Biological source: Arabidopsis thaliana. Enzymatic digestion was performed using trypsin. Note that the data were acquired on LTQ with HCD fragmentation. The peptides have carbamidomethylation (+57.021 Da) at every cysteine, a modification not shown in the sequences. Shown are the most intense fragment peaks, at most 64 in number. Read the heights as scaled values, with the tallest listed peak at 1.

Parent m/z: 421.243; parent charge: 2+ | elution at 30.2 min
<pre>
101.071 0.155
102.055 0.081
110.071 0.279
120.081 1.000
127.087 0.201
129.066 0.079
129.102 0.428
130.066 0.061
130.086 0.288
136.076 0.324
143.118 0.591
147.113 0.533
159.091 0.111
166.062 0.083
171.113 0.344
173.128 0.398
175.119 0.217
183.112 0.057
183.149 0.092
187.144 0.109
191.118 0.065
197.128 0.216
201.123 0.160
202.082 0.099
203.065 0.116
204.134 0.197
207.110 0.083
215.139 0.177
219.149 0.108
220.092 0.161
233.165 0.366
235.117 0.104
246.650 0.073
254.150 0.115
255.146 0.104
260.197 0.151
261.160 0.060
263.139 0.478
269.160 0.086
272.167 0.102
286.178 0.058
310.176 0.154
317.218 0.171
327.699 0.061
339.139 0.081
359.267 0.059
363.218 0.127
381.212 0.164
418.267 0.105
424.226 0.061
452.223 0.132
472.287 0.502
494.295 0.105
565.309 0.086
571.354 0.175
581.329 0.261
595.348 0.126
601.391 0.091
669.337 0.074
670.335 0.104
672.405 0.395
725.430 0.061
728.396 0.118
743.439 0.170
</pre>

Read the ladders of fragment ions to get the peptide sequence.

For the precursor at m/z 421.243 in charge state 2+, the neutral mass is 840.471 Da.

y series, reading in from the C-terminus, initial value water plus a proton (19.018):
y1 147.113: +128.095 = K
y2 204.134: +57.021 = G
y3 317.218: +113.084 = L/I
y4 418.267: +101.049 = T
y5 581.329: +163.062 = Y
y6 728.396: +147.067 = F
Final y -> MH+: 113.08 = L/I

Take a proton (1.007) as the start and read the b series from the N-terminus:
b2 261.160: +260.153 = tentatively F + L/I, order unknown
b3 424.226: +163.066 = Y

Result: LFYTLGK, 840.475 Da (calculated). Caveat: nothing in these steps tells L from I.

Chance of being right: 99%
Labelled peaks: 147.113: y1 +K, 204.134: y2 +G, 317.218: y3 +L, 418.267: y4 +T, 581.329: y5 +Y, 728.396: y6 +F, 261.160: b2 +LF, 424.226: b3 +Y, 129.102: y1-H2O, 130.086: y1-NH3, 201.123: y4-NH3^2+, 233.165: a2, 120.081: imm(F), 136.076: imm(Y)